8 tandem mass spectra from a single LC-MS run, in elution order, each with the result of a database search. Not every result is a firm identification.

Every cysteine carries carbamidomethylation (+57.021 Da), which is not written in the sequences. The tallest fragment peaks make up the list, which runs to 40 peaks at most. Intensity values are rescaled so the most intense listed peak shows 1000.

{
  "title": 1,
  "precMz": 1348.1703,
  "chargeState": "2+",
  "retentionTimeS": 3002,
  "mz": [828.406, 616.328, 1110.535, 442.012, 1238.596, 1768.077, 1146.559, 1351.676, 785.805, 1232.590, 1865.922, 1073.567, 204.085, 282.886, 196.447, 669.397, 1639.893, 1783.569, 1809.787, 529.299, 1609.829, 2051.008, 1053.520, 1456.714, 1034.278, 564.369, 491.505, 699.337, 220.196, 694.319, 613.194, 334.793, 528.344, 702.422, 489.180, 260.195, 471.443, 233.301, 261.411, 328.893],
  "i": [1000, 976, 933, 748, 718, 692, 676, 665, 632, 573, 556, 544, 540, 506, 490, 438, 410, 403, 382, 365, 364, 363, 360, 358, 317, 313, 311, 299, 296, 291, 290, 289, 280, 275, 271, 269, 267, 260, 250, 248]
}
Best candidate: TKPTESPQTDSAVIGAGPQPDSGPVEK selected as M+2
Confidence: strong
Runners-up: none in contention
PTMs: none
Intensity explained: 34%
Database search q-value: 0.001
Residues the ladder does not order: T1-K2, P3-V13, G15-A16, P18-Q19, P20-D21, G23-K27
Assignments: 529.299 -> y5, 616.328 -> y6, 828.406 -> y8, 1053.520 -> y10, 1110.535 -> y11, 1232.590 -> y25++, 1238.596 -> y13, 1351.676 -> y14, 1865.922 -> b19

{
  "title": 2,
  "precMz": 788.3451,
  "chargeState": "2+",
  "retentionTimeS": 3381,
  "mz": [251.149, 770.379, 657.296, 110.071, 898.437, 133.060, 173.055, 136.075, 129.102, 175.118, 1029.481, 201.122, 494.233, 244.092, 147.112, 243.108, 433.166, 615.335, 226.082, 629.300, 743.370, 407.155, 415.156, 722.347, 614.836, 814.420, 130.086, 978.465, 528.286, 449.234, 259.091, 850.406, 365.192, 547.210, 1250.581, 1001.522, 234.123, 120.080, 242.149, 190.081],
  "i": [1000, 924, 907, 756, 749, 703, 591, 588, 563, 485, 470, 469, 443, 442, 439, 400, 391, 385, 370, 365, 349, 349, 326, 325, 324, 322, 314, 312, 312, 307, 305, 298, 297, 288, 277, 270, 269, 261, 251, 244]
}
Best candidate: LHNEYLQMNQN[Deamidated]GN
Confidence: strong
Runners-up: none in contention
PTMs: deamidation on N11
Intensity explained: 62%
Residues the ladder does not order: L1-H2, Q10-N11
Assignments: 110.071 -> H immonium, 133.060 -> y1, 136.075 -> Y immonium, 173.055 -> y2-NH3, 190.081 -> y2, 226.082 -> internal NE-H2O, 242.149 -> internal LQ, 243.108 -> internal NQ, 244.092 -> internal NE, 251.149 -> b2, 365.192 -> b3, 407.155 -> internal NEY, 415.156 -> y4-H2O, 433.166 -> y4, 494.233 -> b4, 547.210 -> y5, 629.300 -> a5, 657.296 -> b5, 770.379 -> b6, 898.437 -> b7, 1029.481 -> b8

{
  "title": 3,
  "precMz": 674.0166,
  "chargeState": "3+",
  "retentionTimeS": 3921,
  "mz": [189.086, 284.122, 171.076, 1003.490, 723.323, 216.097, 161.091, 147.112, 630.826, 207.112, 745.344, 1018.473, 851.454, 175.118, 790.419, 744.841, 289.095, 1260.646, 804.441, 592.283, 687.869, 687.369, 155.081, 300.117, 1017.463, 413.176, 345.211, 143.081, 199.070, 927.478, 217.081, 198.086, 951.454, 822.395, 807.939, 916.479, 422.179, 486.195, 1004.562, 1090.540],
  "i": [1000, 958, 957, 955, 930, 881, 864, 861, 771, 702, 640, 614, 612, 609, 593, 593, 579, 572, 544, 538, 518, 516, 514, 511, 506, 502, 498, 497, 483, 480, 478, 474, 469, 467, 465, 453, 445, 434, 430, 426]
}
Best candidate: TSESGALIGLYHGQVACKK selected as M+1
Confidence: very strong
Runners-up: none in contention
PTMs: only the fixed ones
Intensity explained: 43%
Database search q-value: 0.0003
Residues the ladder does not order: T1-S2, G5-L7, G9-L10, G13-K18
Assignments: 147.112 -> y1, 161.091 -> a2, 171.076 -> b2-H2O, 189.086 -> b2, 198.086 -> internal SGA-H2O, 216.097 -> internal SGA, 300.117 -> b3-H2O, 630.826 -> y11++, 687.369 -> y12++, 687.869 -> y12++ M+1, 790.419 -> y7, 807.939 -> y15++, 851.454 -> y16++, 927.478 -> y8, 1090.540 -> y9, 1260.646 -> y11

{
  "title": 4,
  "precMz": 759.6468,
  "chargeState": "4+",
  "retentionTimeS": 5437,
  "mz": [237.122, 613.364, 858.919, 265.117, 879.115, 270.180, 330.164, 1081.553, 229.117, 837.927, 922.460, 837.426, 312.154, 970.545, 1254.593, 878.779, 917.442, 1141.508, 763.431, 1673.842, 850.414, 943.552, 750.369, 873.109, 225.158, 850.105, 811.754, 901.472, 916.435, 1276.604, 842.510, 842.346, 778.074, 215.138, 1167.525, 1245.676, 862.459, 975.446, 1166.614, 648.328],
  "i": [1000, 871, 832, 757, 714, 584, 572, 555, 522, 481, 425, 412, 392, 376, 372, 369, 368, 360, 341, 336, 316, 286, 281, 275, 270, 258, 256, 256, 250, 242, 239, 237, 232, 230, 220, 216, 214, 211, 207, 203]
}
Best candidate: VAVMSNTGLSSSVKPEMASGSATTKPLLDR selected as M+1
Confidence: strong
Runners-up: none in contention
PTMs: none
Intensity explained: 41%
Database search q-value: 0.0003
Residues the ladder does not order: V1-V3, S5-N6, G8-L9, S10-V13, P15-A18, S19-A22, T24-K25, P26-R30
Assignments: 270.180 -> b3, 613.364 -> y5, 778.074 -> y23+++, 811.754 -> y24+++, 837.426 -> y16++, 837.927 -> y16++ M+1, 842.510 -> y7, 878.779 -> y26+++, 879.115 -> y26+++ M+1, 901.472 -> y17++, 922.460 -> y27+++, 943.552 -> y8, 1081.553 -> y21++, 1166.614 -> y23++, 1245.676 -> y12, 1673.842 -> y16

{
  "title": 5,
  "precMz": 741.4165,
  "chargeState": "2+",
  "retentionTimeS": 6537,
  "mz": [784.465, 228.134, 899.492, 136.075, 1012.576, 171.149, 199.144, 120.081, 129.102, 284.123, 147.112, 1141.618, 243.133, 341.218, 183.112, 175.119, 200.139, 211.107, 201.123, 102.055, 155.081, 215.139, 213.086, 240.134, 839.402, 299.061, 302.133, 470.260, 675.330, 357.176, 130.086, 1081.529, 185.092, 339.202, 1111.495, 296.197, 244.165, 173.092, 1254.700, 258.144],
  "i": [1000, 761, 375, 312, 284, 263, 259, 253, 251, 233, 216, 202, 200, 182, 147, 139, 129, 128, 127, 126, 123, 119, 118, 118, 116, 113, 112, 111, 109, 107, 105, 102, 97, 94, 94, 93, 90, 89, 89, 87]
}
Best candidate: LNLEIDPTIQAVR
Confidence: very strong
Runners-up: none in contention
PTMs: none
Intensity explained: 54%
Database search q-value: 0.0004
Residues the ladder does not order: L1-N2, P7-V12
Assignments: 102.055 -> E immonium, 175.119 -> y1, 185.092 -> internal DP-CO, 200.139 -> a2, 211.107 -> b2-NH3, 213.086 -> internal DP, 215.139 -> internal TI, 228.134 -> b2, 243.133 -> internal LE, 341.218 -> b3, 357.176 -> internal NLE, 470.260 -> b4, 784.465 -> y7, 899.492 -> y8, 1012.576 -> y9, 1141.618 -> y10, 1254.700 -> y11

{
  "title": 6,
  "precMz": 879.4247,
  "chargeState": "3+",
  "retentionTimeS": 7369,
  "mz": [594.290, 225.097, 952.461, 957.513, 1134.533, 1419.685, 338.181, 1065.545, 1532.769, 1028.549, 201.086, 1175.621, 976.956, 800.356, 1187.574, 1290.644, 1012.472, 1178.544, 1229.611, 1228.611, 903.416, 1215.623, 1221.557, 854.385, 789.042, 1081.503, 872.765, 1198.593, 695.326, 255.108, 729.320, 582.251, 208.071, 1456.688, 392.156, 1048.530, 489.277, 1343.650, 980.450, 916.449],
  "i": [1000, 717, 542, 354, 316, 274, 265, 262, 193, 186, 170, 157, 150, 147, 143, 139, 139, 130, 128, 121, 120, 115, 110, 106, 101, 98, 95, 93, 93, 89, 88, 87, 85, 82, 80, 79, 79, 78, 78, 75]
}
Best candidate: RGGPPFAFVQFEDPRDSQDAVSGR selected as M+1
Confidence: strong
Runners-up: none in contention
PTMs: none
Intensity explained: 35%
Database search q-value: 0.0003
Residues the ladder does not order: R1-G3, P5-F6, V9-D13, P14-S17, Q18-D19, A20-R24
Assignments: 489.277 -> y5, 594.290 -> y11++, 789.042 -> y21+++, 903.416 -> y16++, 952.461 -> b17++, 976.956 -> y17++, 1012.472 -> y18++, 1134.533 -> y20++, 1187.574 -> y11

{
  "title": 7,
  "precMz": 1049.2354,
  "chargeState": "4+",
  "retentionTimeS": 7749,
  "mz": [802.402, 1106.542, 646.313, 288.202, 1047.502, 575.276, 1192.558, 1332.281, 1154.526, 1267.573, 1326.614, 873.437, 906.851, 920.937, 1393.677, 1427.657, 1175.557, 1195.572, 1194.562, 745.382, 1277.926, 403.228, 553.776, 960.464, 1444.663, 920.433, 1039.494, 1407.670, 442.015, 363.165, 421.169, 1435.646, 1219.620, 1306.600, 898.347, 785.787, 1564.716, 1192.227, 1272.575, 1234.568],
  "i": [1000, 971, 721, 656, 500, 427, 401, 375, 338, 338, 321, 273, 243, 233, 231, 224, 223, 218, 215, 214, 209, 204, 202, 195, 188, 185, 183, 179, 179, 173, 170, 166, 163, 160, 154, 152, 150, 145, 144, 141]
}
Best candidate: AQYEQIAAN[Deamidated]SRAEAETWYQQKYQEMQSSAGVAGDDLR
Confidence: weak
Runners-up: AQYEQ[Deamidated]IAANSRAEAETWYQQKYQEMQSSAGVAGDDLR - very weak; AQYEQIAANSRAEAETWYQ[Deamidated]QKYQEMQSSAGVAGDDLR - very weak; AQYEQIAANSRAEAETWYQQ[Deamidated]KYQEMQSSAGVAGDDLR - very weak
Assignments, assuming the first: 288.202 -> y2, 363.165 -> b3, 403.228 -> y3, 421.169 -> internal QYE, 575.276 -> y5, 646.313 -> y6, 745.382 -> y7, 802.402 -> y8, 873.437 -> y9, 920.433 -> b23+++, 960.464 -> y10, 1047.502 -> y11, 1154.526 -> y31+++, 1175.557 -> y12, 1192.227 -> y32+++, 1192.558 -> y32+++ M+1, 1234.568 -> b21++, 1272.575 -> y22-NH3++, 1277.926 -> y34+++, 1306.600 -> y13, 1332.281 -> y35+++, 1435.646 -> y14, 1444.663 -> b24++

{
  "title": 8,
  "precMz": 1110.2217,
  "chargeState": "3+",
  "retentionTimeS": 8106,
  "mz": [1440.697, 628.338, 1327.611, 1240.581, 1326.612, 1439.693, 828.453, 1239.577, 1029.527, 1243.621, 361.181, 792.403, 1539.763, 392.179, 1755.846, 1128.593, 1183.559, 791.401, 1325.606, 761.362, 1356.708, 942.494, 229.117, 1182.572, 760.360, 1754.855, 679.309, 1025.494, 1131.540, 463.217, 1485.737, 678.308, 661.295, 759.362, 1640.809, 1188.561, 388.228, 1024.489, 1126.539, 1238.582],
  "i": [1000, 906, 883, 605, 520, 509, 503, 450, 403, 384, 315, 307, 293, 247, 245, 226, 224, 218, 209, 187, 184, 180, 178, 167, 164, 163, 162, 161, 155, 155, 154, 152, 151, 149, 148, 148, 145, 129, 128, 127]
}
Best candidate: SKPQNLNDAYGPPSNFLEIDVSNPETIGVGR
Confidence: strong
Runners-up: none in contention
PTMs: none
Intensity explained: 23%
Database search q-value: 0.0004
Residues the ladder does not order: S1-Y10, P12-L17, P24-I27, G28-R31
Assignments: 388.228 -> y4, 791.401 -> y15-NH3++, 828.453 -> y8, 942.494 -> y9, 1029.527 -> y10, 1128.593 -> y11, 1131.540 -> b10, 1188.561 -> b11, 1243.621 -> y12, 1356.708 -> y13, 1485.737 -> y14

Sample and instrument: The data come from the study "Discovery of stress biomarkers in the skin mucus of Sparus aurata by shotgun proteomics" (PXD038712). The specimen is from Sparus aurata. Experimental condition: material: skin mucus; treatment: hypoxia. Proteolysis was carried out with trypsin. Acquisition instrument: Q Exactive.